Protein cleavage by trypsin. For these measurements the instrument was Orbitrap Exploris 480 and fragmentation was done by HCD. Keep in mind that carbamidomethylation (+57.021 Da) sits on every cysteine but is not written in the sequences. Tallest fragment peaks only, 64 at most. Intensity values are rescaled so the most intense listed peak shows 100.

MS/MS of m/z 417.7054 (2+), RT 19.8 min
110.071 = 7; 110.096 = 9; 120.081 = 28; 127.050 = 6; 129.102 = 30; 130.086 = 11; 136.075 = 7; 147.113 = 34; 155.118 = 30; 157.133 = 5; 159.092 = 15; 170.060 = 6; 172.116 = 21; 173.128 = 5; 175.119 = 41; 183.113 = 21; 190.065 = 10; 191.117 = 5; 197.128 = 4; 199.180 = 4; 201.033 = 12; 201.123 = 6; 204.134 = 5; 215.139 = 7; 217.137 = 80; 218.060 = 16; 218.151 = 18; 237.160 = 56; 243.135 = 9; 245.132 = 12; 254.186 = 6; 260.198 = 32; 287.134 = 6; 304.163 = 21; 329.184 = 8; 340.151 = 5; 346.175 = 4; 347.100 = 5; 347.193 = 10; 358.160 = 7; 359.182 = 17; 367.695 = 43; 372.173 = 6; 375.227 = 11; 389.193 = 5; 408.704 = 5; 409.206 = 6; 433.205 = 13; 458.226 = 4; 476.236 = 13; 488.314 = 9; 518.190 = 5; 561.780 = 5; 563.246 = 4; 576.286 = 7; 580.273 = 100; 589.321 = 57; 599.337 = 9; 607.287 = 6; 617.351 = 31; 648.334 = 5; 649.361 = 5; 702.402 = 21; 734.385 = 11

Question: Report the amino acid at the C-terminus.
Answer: It is lysine (K).

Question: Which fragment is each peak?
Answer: y1 147.113; y2 260.198; y3 375.227; y4 488.314; y5 617.351; y6^2 389.193; b2 218.060; b3 347.100; y1-H2O 129.102; y1-NH3 130.086; y5-H2O 599.337; a2 190.065; p-H2O^2 408.704; p-H2O^2 13C 409.206

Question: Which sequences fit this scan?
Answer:
  GCEIDLK | 0.99

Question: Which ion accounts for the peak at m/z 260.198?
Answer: The m/z 260.198 peak is y2, meaning the last 2 residues (LK), charge 1+.

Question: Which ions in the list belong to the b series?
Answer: b2 and b3.